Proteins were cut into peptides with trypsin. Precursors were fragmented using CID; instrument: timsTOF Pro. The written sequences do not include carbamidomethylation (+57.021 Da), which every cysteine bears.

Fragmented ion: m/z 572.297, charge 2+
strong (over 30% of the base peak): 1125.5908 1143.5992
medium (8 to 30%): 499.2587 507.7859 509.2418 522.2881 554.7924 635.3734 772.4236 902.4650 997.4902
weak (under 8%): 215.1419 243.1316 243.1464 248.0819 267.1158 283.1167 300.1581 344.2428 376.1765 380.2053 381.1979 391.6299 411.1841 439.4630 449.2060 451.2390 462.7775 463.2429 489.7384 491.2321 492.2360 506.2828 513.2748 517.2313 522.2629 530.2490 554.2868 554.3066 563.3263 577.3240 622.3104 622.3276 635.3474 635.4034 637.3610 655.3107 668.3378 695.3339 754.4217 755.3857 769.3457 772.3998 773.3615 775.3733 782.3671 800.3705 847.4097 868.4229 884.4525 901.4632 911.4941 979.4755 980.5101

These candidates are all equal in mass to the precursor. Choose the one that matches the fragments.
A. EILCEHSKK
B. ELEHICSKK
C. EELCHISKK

Option B.

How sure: 99%
Matched peaks: 215.1419: a2 | 243.1316: b2 | 451.2390: y7++ | 491.2321: b4-H2O | 499.2587: y8-NH3++ | 507.7859: y8++ | 509.2418: b4 | 622.3276: b5 | 635.3474: y5 | 754.4217: y6-H2O | 755.3857: y6-NH3 | 772.4236: y6 | 782.3671: b6 | 884.4525: y7-NH3 | 901.4632: y7 | 902.4650: y7 M+1 | 979.4755: b8-H2O | 997.4902: b8 | 1143.5992: precursor